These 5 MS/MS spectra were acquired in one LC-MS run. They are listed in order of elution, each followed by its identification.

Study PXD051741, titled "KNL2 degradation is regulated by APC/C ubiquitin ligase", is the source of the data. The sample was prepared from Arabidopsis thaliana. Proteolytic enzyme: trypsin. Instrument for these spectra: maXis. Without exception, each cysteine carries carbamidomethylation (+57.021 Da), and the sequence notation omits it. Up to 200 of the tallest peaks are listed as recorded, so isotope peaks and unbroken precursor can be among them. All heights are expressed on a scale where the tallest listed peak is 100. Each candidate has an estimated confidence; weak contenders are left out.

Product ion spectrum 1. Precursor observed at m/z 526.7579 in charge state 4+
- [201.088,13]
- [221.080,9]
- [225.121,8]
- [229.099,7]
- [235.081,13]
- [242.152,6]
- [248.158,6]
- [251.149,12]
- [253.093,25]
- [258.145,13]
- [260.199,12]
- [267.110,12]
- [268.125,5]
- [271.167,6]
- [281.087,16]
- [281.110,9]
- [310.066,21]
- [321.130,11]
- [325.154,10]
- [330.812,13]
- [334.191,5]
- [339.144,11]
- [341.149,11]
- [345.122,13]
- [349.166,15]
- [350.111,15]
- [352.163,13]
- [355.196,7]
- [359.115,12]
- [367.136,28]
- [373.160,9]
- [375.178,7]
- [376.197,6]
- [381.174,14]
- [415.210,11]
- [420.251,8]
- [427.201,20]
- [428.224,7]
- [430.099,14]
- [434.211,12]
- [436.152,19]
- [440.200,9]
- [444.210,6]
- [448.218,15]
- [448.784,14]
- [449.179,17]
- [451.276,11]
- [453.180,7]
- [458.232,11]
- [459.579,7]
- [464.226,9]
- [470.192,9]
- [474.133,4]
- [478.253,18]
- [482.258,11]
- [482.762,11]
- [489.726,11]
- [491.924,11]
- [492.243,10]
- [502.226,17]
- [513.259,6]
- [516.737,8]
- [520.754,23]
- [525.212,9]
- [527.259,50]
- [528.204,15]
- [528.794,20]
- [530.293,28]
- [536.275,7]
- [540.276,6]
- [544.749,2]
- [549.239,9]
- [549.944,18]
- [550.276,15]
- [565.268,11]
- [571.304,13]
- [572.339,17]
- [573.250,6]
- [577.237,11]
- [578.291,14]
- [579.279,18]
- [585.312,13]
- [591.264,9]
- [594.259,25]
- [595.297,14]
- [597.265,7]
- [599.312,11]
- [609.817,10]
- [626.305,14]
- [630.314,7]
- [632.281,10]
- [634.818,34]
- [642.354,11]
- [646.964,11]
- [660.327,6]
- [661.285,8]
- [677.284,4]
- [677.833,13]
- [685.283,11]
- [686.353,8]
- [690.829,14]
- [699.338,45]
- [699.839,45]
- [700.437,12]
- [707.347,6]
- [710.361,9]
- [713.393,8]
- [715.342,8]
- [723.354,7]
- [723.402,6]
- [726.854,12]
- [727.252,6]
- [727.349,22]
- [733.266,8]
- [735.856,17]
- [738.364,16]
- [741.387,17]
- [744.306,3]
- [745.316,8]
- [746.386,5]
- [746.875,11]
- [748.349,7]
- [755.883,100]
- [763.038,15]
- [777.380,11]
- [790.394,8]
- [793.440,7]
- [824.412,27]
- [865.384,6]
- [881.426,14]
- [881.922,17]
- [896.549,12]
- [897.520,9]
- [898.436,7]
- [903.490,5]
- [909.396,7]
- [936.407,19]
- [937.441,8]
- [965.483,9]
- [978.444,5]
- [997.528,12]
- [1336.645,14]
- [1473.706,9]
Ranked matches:
1. INNDHLENVTLREEHDR: 0.99
Modified residues: none; Intensity explained: 27%
Ions assigned: y3 at 427.201; y5 at 685.283; y5 3+ at 229.099; y10 2+ at 634.818; y11 2+ at 699.338; y12 2+ at 755.883; y13 2+ at 824.412; y13 3+ at 549.944; y14 2+ at 881.922; y15 3+ at 626.305; b5 at 594.259; b6 at 707.347; b12 2+ at 710.361; y7-NH3 at 937.441; y11-NH3 2+ at 690.829; y12-H2O 2+ at 746.875; b3-NH3 at 325.154; b5-NH3 at 577.237; b9-NH3 2+ at 516.737; internal NDH at 367.136; internal ENVT at 444.210; y13 3+ iso1 at 550.276; y11 2+ iso1 at 699.839

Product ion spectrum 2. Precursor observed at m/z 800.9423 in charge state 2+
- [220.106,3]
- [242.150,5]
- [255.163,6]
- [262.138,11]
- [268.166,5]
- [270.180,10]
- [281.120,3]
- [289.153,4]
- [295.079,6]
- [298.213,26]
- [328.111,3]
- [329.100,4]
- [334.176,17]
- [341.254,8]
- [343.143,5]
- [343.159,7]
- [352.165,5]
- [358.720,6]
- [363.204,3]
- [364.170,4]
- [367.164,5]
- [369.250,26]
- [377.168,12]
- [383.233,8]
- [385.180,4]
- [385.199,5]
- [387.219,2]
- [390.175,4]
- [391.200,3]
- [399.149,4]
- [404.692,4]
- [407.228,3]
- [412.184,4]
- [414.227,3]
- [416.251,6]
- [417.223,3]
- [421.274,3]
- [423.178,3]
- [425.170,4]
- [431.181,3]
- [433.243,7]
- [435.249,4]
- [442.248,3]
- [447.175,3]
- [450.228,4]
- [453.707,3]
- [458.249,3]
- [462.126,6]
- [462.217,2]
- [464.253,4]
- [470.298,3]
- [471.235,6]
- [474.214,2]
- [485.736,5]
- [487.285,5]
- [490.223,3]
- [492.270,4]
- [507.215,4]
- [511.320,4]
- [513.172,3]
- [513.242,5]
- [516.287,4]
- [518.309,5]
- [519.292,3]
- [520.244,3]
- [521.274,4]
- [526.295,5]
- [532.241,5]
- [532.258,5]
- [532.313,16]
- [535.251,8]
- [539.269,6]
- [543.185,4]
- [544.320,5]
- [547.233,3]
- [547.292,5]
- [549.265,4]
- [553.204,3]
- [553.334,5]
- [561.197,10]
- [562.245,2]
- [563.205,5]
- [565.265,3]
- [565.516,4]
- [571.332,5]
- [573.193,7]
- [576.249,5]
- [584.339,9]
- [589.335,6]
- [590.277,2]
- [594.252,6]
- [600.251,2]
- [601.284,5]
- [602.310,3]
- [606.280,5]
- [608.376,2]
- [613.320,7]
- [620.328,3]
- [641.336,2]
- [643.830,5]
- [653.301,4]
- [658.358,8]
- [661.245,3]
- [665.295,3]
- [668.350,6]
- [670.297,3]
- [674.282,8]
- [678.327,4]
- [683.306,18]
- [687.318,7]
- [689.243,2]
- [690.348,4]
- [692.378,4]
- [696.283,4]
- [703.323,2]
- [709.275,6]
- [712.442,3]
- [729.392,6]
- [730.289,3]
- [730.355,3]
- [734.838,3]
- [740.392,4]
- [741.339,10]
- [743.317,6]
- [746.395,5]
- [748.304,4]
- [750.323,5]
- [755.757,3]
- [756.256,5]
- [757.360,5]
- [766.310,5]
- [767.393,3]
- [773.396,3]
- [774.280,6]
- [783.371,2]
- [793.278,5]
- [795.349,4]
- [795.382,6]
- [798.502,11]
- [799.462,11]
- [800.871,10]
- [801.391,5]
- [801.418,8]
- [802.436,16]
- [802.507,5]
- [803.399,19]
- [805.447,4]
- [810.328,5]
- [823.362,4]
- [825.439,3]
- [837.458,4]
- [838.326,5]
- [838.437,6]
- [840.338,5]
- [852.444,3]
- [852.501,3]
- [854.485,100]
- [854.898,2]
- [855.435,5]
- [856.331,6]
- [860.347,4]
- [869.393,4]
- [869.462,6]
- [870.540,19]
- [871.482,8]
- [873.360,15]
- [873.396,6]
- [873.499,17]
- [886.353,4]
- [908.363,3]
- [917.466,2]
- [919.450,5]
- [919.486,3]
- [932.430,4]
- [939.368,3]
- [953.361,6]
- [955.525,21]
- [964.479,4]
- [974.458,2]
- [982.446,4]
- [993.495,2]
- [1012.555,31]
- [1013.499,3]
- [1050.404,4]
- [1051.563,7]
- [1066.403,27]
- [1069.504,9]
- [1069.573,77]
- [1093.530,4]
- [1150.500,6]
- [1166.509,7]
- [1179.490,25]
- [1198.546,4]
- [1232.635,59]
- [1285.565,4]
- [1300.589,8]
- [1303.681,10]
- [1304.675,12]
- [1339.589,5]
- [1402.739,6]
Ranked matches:
1. VVVAYGGTPVNQQIR: 0.99
Modified residues: none; Intensity explained: 34%; Taxon: Arabidopsis thaliana
Ions assigned: y4 at 544.320; y5 at 658.358; y7 at 854.485; y8 at 955.525; y9 at 1012.555; y10 at 1069.573; y11 at 1232.635; y12 at 1303.681; y13 at 1402.739; b3 at 298.213; b4 at 369.250; b5 at 532.313; b6 at 589.335; y5-NH3 at 641.336; y7-NH3 at 837.458; y10-H2O at 1051.563; y12-NH3 2+ at 643.830; b8-H2O at 729.392; a4 at 341.254; internal QI at 242.150; internal VVA at 270.180; internal VAY at 334.176; internal VAYG at 391.200; internal VVAY at 433.243; y12 iso1 at 1304.675

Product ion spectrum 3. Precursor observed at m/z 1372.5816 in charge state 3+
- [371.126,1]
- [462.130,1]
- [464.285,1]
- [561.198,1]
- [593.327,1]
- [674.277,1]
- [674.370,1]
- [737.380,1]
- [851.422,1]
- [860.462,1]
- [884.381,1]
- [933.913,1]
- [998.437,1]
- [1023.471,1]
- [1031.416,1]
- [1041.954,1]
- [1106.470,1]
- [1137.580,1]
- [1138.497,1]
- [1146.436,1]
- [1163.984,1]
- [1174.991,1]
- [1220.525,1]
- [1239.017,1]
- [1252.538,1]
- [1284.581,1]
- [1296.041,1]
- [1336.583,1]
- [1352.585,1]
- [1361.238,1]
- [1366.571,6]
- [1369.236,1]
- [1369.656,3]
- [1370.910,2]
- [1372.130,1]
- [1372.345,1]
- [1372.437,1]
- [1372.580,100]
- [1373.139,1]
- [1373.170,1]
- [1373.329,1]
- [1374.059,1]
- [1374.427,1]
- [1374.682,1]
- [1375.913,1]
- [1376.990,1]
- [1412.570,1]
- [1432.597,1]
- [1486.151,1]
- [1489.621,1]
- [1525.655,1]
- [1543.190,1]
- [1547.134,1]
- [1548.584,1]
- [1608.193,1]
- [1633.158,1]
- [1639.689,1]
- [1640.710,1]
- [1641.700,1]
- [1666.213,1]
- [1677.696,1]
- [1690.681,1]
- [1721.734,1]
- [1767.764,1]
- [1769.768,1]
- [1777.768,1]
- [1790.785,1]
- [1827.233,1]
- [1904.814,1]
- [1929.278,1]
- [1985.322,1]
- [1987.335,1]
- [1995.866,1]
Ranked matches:
1. DGCEVINNEDSEWKLDESEVQNLCNDGDNGSEGFIK: 0.99
Modified residues: only the fixed ones; Intensity explained: 91%; Taxon: Arabidopsis thaliana
Ions assigned: y4 at 464.285; y5 at 593.327; y7 at 737.380; y8 at 851.422; y10 at 1023.471; y11 at 1138.497; y12 at 1252.538; y13 at 1412.570; y14 at 1525.655; y15 at 1639.689; y16 at 1767.764; y16 2+ at 884.381; y17 2+ at 933.913; y18 at 1995.866; y18 2+ at 998.437; y19 2+ at 1041.954; y20 2+ at 1106.470; y21 2+ at 1163.984; y22 2+ at 1220.525; y23 2+ at 1284.581; y30 2+ at 1721.734; b4 at 462.130; b5 at 561.198; b6 at 674.277; b9 at 1031.416; b10 at 1146.436; b13 at 1548.584; b20 2+ at 1174.991; b21 2+ at 1239.017; b22 2+ at 1296.041; b23 2+ at 1352.585; b24 2+ at 1432.597; b25 2+ at 1489.621; b26 2+ at 1547.134; b28 2+ at 1633.158; b35 2+ at 1985.322; y31-NH3 2+ at 1769.768; precursor-H2O 3+ at 1366.571; precursor 3+ at 1372.580

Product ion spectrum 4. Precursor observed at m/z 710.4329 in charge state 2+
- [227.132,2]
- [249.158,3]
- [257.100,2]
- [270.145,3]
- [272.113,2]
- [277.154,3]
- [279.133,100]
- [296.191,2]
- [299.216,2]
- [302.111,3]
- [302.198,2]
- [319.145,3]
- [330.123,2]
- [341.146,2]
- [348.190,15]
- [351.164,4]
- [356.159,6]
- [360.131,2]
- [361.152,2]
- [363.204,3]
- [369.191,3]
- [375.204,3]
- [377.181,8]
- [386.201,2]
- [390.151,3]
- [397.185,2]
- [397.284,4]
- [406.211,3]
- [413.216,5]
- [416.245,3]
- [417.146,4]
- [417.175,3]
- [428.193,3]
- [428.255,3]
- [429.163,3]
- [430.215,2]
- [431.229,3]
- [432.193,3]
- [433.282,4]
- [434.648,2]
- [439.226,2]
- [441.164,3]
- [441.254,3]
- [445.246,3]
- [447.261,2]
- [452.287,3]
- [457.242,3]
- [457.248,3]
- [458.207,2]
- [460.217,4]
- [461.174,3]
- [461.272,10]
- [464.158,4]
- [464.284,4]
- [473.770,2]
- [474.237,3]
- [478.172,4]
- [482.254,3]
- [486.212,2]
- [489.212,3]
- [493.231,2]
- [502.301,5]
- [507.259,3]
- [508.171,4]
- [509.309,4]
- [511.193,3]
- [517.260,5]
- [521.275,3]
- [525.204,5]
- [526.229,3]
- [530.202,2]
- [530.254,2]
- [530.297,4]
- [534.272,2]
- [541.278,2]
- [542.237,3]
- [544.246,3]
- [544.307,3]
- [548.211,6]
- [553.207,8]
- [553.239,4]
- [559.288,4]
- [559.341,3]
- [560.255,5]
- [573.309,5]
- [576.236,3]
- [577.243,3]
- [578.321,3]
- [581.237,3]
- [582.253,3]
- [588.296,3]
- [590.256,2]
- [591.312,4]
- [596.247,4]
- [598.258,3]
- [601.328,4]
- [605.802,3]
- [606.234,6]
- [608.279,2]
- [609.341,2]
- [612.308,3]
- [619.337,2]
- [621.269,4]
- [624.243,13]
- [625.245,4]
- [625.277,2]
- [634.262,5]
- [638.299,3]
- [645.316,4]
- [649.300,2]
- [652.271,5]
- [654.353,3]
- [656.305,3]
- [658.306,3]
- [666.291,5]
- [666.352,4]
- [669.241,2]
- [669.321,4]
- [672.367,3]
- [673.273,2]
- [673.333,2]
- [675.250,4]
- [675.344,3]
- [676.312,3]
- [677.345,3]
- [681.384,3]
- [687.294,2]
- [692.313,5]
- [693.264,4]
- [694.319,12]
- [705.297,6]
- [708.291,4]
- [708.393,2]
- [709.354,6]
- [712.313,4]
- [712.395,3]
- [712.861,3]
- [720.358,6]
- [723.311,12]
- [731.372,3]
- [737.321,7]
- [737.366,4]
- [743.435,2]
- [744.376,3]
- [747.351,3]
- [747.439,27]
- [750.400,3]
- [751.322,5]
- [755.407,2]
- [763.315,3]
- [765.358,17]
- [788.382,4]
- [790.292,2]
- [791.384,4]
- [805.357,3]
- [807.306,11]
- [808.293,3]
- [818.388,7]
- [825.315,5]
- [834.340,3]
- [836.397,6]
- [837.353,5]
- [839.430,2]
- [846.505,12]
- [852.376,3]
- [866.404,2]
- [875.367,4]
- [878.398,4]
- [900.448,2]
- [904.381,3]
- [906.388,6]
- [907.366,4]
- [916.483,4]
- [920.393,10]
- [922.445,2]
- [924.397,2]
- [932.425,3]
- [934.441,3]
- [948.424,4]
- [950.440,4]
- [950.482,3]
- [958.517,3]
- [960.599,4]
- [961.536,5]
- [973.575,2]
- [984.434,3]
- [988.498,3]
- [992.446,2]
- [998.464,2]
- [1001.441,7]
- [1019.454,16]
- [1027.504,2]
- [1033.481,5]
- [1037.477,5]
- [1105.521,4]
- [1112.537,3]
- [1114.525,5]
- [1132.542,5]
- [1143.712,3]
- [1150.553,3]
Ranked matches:
1. LYALLVPSVFVAK: 0.90
Modified residues: none; Intensity explained: 9%
Ions assigned: y4 at 464.284; y7 at 747.439; y8 at 846.505; y11 at 1143.712; b2 at 277.154; b3 at 348.190; b4 at 461.272; y4-NH3 at 447.261; a2 at 249.158; a4 at 433.282

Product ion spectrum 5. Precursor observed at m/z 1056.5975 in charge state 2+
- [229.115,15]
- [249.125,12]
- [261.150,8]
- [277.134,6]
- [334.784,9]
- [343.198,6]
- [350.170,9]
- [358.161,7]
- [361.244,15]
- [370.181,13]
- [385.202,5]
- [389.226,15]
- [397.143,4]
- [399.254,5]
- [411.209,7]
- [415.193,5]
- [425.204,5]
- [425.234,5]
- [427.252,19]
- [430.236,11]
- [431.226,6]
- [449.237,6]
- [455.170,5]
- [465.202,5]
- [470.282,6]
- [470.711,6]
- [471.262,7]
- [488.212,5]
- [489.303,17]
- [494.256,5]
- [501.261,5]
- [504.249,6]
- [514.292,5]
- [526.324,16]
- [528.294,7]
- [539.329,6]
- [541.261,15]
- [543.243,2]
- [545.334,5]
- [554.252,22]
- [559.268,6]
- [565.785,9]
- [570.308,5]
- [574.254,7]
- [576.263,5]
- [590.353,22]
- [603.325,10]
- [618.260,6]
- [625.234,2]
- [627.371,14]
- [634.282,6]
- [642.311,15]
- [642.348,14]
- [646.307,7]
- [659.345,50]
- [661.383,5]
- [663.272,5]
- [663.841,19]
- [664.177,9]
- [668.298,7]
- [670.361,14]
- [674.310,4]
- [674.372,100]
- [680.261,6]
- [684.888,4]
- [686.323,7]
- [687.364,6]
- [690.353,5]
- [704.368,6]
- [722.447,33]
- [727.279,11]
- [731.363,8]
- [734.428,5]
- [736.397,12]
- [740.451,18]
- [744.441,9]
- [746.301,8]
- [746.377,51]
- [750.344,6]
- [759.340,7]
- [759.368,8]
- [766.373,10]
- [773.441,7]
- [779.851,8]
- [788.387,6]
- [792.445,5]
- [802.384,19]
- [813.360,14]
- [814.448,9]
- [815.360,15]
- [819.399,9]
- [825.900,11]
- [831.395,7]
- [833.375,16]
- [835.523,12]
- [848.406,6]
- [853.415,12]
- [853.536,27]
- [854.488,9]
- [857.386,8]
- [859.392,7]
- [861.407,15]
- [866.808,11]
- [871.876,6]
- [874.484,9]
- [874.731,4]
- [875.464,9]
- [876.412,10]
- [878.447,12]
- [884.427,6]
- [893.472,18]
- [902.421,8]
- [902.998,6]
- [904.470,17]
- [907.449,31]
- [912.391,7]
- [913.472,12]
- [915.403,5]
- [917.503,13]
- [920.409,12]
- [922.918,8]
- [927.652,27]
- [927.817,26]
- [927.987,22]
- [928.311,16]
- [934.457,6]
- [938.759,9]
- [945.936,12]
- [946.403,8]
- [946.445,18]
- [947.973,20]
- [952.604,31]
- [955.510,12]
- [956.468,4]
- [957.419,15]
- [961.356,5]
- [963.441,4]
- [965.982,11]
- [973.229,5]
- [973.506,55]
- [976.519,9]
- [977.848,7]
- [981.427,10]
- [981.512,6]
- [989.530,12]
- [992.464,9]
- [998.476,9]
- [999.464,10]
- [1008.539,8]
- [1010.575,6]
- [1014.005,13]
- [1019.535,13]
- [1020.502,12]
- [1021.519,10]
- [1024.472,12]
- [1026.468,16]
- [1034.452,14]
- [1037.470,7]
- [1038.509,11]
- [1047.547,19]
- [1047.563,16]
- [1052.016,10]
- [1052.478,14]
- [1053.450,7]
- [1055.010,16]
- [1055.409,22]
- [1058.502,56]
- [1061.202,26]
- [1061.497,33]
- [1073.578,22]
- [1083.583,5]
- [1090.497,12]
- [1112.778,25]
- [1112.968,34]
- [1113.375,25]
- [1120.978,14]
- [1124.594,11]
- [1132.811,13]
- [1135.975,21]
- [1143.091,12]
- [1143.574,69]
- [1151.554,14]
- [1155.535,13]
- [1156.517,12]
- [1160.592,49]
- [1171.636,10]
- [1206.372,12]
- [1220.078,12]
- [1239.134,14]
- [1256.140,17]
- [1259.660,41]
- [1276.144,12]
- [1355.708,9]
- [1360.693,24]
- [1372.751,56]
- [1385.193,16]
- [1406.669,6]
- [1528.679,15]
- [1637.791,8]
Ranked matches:
1. ALELVTLLVNENNVTQLTK: 0.99
Modified residues: none; Intensity explained: 18%
Ions assigned: y3 at 361.244; y4 at 489.303; y5 at 590.353; y8 at 917.503; y10 at 1160.592; y11 at 1259.660; y12 at 1372.751; b4 at 427.252; b5 at 526.324; b6 at 627.371; b7 at 740.451; b8 at 853.536; b9 at 952.604; y10-NH3 at 1143.574; y12-NH3 at 1355.708; b7-H2O at 722.447; b8-H2O at 835.523; internal TQL at 343.198